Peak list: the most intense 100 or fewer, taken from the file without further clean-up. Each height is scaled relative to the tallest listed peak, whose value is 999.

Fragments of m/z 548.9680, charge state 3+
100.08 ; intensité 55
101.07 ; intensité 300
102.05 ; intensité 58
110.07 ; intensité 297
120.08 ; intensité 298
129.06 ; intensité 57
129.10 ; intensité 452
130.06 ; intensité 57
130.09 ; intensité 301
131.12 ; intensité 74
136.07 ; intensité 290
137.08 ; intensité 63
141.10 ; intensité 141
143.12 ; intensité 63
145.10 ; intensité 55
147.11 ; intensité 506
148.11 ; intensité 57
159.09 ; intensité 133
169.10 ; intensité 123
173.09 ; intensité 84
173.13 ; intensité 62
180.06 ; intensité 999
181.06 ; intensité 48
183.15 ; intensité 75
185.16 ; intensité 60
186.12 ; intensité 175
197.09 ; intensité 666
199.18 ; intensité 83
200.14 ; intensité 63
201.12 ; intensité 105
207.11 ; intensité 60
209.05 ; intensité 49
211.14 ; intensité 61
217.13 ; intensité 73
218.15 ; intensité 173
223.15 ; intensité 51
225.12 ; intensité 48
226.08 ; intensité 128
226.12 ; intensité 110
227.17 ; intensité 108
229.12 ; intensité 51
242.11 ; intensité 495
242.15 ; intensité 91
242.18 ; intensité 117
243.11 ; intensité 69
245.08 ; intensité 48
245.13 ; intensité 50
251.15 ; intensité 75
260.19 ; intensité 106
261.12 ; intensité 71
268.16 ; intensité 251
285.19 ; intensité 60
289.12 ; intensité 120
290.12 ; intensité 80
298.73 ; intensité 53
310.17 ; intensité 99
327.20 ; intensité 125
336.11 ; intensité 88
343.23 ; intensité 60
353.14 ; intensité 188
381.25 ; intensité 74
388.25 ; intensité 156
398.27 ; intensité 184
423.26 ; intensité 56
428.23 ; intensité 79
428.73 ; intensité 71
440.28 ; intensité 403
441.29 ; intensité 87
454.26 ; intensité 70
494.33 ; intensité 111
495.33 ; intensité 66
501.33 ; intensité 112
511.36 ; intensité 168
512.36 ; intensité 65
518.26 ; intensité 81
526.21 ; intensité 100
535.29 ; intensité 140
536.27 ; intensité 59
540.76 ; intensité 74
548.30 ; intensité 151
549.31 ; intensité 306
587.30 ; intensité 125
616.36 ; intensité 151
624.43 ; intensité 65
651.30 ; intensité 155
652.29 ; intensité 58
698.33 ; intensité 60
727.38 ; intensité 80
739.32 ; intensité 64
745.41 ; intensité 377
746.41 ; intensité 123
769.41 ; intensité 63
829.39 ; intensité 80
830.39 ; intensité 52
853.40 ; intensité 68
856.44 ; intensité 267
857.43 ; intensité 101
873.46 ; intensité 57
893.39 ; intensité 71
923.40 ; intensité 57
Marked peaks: 147.11 -> y1, 260.19 -> y2, 536.27 -> y4, 651.30 -> y5, 893.39 -> y7, 285.19 -> b2, 398.27 -> b3, 511.36 -> b4, 624.43 -> b5, 129.10 -> y1-18, 130.09 -> y1-17, 242.18 -> y2-18, 343.23 -> y3-64, 518.26 -> y4-18, 587.30 -> y5-64, 268.16 -> b2-17, 381.25 -> b3-17, 494.33 -> b4-17, 101.07 -> immonium Q, 102.05 -> immonium E, 148.11 -> y1 iso1, 495.33 -> b4-17 iso1, 512.36 -> b4 iso1
Candidate: VK(+57.02)LLIQNQDEM(+15.99)LK (confidence 70%)

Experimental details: The sample was taken from Saccharomycopsis capsularis. The digest was prepared with trypsin. Precursors were fragmented using HCD; instrument: Q Exactive.